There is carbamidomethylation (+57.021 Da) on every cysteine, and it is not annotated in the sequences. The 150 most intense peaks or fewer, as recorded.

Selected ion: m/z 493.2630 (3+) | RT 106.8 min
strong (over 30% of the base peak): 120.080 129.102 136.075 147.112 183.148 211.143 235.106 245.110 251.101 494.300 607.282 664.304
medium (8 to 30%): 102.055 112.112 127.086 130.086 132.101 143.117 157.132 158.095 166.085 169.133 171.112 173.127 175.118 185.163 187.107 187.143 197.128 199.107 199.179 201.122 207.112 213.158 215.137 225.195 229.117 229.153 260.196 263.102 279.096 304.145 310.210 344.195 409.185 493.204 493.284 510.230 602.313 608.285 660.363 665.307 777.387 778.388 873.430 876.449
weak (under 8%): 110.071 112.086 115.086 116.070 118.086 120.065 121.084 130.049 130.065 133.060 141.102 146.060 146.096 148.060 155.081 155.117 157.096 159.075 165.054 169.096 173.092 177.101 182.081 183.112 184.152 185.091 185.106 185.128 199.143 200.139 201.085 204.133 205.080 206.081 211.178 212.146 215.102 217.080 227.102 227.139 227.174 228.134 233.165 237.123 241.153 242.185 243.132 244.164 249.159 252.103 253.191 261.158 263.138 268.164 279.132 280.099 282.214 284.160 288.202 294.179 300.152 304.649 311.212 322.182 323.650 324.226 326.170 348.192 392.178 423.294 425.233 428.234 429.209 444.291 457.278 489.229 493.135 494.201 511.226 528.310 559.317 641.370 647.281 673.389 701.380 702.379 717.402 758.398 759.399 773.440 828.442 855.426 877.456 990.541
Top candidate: DYLPLVLGPTAM(+31.99)R
Reliability: strong, 90%
Precursor mass error: +1.7 ppm; Explained intensity: 28%; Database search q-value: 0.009; Order not fixed by the main ion series: D1-Y2, A11-M12
Fragment annotation: immonium R-NH3 112.086, immonium Y 136.075, y1 175.118, a2 251.101, a2 isotope 252.103, int LGP 268.164, b2 279.096, b2 isotope 280.099, y5++ 304.145, y5++ isotope 304.649, int PLV 310.210, int PLV isotope 311.212, y6-H2O++ 323.650, int LPL 324.226, b3 392.178, y3 409.185, int LPLV 423.294, b4 489.229, y4 510.230, b5 602.313, y5 607.282, y5 isotope 608.285, y6-NH3 647.281, y6 664.304, y6 isotope 665.307, a6 673.389, b6 701.380, b6 isotope 702.379, y7 777.387, y7 isotope 778.388, y8 876.449, y8 isotope 877.456

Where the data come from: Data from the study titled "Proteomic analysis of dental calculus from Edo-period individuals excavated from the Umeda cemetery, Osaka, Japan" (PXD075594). The sample was prepared from Homo sapiens. Experimental condition: material: dental calculus (archaeological). The proteins had been digested by trypsin. For these measurements the instrument was Q Exactive Plus and fragmentation was done by HCD.